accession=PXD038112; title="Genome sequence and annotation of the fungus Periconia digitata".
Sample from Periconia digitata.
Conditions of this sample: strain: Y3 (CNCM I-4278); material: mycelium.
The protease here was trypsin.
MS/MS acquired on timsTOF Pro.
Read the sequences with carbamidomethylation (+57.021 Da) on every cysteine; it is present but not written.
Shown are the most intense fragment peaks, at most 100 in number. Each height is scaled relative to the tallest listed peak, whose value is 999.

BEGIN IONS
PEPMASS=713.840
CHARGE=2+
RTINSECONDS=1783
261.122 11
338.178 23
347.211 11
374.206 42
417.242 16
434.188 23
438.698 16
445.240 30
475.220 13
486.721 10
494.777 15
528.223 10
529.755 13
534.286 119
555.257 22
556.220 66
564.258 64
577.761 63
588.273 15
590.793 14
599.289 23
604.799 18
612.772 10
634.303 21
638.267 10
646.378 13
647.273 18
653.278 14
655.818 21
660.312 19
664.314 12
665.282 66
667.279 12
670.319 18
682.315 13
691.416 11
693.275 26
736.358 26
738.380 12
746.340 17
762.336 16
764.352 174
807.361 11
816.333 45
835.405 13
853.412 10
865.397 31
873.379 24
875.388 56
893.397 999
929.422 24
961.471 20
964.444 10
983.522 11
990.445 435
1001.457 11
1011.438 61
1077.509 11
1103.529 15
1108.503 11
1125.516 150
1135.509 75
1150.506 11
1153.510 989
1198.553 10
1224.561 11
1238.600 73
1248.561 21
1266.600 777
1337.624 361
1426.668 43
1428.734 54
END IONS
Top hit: SLHPDDVEPYLAA
Reliability: 99%
Modified residues: none
Formula: C64H95N15O22
Calculated monoisotopic mass: 1425.6776 Da
Explained intensity: 84%
Bonds covered: 9 of 12
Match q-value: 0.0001
Measured neutral mass: 1425.665 Da
Termini: one end was not made by the enzyme
Residues the ladder does not order: L2-H3, P4-D6
Peaks accounted for: internal-PY (261.122); b3 (338.178); internal-PYL (374.206); internal-PYLA (445.240); b9-18(2+) (486.721); y5 (534.286); internal-PDDVE (556.220); b6-18 (647.273); b12-18(2+) (660.312); b6 (665.282); y12(2+) (670.319); a7 (736.358); b7-18 (746.340); b7 (764.352); a8 (865.397); b8-18 (875.388); b8 (893.397); b9 (990.445); a10 (1125.516); b10-18 (1135.509); b10 (1153.510); a11 (1238.600); b11-18 (1248.561); b11 (1266.600); b12 (1337.624); p (1426.668)